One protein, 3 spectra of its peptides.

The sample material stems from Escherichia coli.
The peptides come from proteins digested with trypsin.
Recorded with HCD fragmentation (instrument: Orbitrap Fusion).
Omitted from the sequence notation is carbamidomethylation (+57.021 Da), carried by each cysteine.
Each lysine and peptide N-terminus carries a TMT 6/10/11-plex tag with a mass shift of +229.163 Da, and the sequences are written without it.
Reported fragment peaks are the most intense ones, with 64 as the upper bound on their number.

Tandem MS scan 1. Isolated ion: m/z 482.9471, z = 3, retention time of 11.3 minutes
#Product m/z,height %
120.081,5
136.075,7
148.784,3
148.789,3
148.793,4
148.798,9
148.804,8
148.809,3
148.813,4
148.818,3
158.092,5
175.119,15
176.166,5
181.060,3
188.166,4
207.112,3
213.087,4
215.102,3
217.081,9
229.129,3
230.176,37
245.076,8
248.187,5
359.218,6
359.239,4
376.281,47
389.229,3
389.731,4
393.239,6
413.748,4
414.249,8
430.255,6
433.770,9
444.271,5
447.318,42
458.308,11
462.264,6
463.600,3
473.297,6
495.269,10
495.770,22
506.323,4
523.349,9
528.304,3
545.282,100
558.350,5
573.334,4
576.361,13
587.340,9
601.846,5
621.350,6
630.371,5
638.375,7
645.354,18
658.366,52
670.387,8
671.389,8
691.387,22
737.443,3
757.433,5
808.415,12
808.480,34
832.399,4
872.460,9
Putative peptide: YLDRPDVLAR (prob. 0.99)
Annotated peaks: y1 175.119; y3 359.239; y4 458.308; y5 573.334; y6 670.387; y7(2+) 413.748; b3 621.350; b4(2+) 389.229; b6(2+) 495.269; y1-NH3 158.092; y2-NH3 229.129; y7-H2O 808.480; imm. Y 136.075

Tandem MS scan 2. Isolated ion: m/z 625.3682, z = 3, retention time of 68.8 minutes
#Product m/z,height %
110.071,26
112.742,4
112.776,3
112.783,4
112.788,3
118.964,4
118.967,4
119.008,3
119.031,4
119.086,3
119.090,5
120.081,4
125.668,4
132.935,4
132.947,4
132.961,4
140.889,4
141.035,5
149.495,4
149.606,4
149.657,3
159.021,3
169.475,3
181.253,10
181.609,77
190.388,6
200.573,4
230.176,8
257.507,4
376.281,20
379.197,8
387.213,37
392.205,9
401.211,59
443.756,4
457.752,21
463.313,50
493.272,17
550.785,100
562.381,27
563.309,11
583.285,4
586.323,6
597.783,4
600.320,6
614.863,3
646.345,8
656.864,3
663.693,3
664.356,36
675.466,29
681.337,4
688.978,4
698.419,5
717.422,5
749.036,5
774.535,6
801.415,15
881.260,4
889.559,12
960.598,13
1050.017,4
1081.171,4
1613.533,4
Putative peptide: FGETHLADVLVSK (prob. 0.99)
Annotated peaks: y1 376.281; y2 463.313; y3 562.381; y4 675.466; y5 774.535; y6 889.559; y7 960.598; b3 563.309; b4 664.356; b5 801.415; b5(2+) 401.211; b6(2+) 457.752; b7(2+) 493.272; b8(2+) 550.785; b9(2+) 600.320; b10(2+) 656.864; b4-H2O 646.345; b5-H2O(2+) 392.205; imm. H 110.071; imm. F 120.081

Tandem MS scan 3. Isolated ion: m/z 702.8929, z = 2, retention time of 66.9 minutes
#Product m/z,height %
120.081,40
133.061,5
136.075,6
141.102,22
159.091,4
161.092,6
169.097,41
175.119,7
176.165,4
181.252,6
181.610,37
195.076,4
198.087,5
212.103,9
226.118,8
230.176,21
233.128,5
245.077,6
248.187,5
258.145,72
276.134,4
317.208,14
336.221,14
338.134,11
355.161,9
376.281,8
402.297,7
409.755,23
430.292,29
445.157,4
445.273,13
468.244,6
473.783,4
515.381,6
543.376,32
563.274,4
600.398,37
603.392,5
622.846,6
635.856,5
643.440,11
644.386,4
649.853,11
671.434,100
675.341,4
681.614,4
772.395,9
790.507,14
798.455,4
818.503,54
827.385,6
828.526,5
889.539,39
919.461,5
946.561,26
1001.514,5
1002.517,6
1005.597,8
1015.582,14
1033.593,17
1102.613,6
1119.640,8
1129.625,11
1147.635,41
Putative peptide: SLIGAFAGSNPAA (prob. 0.99)
Annotated peaks: y2 161.092; y3 258.145; b1 317.208; b2 430.292; b3 543.376; b4 600.398; b5 671.434; b6 818.503; b7 889.539; b8 946.561; b9 1033.593; b10 1147.635; y4-NH3 355.161; b9-H2O 1015.582; b10-H2O 1129.625; a2 402.297; a3 515.381; a5 643.440; a6 790.507; a9 1005.597; a10 1119.640; internal PA-CO 141.102; internal PA 169.097; internal NP 212.103; internal GAF 276.134; imm. F 120.081

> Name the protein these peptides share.
Aminopeptidase N (pepN, P04825).

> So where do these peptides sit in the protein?
YLDRPDVLAR (131-140), FGETHLADVLVSK (690-702), SLIGAFAGSNPAA (784-796).

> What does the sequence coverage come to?
Sequence coverage is 4% (36 of 870 residues).